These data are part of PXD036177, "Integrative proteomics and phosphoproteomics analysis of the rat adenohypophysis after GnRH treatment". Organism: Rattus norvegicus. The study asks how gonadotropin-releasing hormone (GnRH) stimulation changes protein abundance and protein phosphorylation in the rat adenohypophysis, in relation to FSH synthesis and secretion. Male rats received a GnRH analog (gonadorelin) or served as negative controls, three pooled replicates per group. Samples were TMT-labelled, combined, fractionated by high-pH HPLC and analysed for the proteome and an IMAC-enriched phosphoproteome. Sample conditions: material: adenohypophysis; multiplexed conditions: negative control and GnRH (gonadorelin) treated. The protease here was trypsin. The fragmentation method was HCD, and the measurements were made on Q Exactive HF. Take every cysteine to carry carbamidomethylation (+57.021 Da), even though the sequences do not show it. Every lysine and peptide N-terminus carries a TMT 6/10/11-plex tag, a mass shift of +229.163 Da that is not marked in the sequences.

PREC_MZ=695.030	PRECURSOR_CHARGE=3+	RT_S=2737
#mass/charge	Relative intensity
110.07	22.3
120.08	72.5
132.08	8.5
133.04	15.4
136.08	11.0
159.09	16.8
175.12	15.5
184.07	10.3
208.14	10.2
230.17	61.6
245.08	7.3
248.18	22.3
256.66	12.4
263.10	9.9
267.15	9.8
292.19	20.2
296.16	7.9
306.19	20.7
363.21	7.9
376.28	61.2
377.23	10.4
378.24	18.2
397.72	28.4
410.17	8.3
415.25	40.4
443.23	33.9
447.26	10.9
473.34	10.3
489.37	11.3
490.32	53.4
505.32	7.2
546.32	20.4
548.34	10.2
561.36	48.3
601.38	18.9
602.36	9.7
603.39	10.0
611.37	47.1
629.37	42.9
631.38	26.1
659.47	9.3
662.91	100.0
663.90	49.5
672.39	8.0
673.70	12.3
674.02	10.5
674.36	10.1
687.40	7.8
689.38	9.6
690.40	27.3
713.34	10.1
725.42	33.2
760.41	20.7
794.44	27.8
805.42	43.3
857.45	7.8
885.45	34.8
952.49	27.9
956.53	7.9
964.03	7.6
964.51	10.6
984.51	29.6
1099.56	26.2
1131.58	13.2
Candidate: ANPVNCVFFDEANK
Match confidence: high
Modified residues: only the fixed ones
Formula: C87[13C]8H145N21[15N]2O27S
Calculated monoisotopic mass: 2082.0610 Da
Share of listed intensity explained: 46%
Taxon: Rattus norvegicus
Residues the ladder does not order: A1-N2, P3-V4
Peak identities: [(120.08, "imm(F)"), (230.17, "whole tag"), (376.28, "y1"), (490.32, "y2"), (561.36, "y3"), (611.37, "b4"), (805.42, "y5"), (415.25, "b2"), (885.45, "b6"), (725.42, "b5"), (984.51, "b7"), (952.49, "y6"), (690.40, "y4"), (1099.56, "y7"), (133.04, "imm(C(cam))"), (1131.58, "b8"), (410.17, "FFD internal"), (672.39, "y4-18"), (857.45, "a6")]